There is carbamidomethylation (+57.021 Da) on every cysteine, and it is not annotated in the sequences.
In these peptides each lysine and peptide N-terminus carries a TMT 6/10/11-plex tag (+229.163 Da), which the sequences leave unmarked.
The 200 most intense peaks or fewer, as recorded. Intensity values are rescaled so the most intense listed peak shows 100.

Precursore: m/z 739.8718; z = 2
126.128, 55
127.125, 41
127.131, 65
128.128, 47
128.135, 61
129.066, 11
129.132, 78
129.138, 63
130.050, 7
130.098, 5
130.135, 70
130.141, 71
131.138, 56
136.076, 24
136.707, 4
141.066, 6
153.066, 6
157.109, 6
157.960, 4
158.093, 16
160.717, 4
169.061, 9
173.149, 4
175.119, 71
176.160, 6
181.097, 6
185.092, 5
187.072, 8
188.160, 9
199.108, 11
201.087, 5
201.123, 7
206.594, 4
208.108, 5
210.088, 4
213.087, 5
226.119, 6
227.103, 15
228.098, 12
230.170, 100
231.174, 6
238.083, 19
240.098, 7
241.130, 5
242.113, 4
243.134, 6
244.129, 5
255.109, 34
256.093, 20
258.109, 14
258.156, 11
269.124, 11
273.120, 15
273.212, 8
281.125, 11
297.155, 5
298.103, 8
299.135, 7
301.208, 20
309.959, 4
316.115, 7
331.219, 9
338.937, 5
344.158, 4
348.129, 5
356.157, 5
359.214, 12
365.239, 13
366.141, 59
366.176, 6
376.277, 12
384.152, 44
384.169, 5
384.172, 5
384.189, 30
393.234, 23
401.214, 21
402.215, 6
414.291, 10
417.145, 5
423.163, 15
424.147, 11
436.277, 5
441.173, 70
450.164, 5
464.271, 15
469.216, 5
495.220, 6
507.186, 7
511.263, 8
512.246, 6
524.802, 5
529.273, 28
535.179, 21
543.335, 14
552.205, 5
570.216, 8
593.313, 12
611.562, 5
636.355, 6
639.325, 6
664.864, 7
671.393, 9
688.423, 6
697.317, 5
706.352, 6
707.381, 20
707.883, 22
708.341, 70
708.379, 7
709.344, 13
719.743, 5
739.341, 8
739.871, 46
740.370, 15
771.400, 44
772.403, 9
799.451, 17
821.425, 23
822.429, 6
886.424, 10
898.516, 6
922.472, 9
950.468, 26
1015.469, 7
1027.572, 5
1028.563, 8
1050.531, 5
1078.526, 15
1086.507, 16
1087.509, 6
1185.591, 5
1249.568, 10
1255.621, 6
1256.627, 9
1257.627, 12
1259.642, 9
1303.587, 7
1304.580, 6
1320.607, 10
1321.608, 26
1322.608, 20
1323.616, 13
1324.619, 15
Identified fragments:
- cleaved tag, 230.170
- tag reporter, 129.132
- tag reporter, 130.141
- y1+, 175.119
- b4+, 708.341
- tag reporter, 130.135
- tag reporter, 127.131
- tag reporter, 129.138
- tag reporter, 128.135
- tag reporter, 131.138
- tag reporter, 126.128
- tag reporter, 128.128
- precursor++, 739.871
- y6+, 771.400
- tag reporter, 127.125
- y3-NH3+, 384.189
- y4+, 529.273
- b6+, 950.468
- imm(Y), 136.076
- b5+, 821.425
- b1+, 393.234
- y3+, 401.214
- y1-NH3+, 158.093
- y9+, 1086.507
- b7+, 1078.526
- precursor++ 13C, 740.370
- b2+, 464.271
- b4+ 13C, 709.344
- a1+, 365.239
- b3+, 593.313
- y7+, 886.424
- a6+, 922.472
- y6+ 13C, 772.403
- internal-AED-H2O, 298.103
- y4-H2O+, 511.263
- y8+, 1015.469
- internal-AED, 316.115
- y1-H2O+, 157.109
- y9+ 13C, 1087.509
- y4-NH3+, 512.246
- cleaved tag 13C, 231.174
- b5+ 13C, 822.429
- y3+ 13C, 402.215
- a2+, 436.277
- a7+, 1050.531
Best match: YAEDLEQPER
Est. probability: 99%
Modified residues: only the fixed ones
Theoretical neutral mass: 1477.7252 Da
Matched intensity: 56%
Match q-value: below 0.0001
Protein match: SAM and SH3 domain-containing protein 1 (Sash1, P59808)
Protein positions: 1113-1122
Protein's organism: Mus musculus
Order not shown by the fragments: P8-E9

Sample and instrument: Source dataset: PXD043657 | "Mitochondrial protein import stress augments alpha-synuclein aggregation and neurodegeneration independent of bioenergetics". The sample under study is from Mus musculus. The digesting enzyme was trypsin. The instrument used was Orbitrap Fusion Lumos.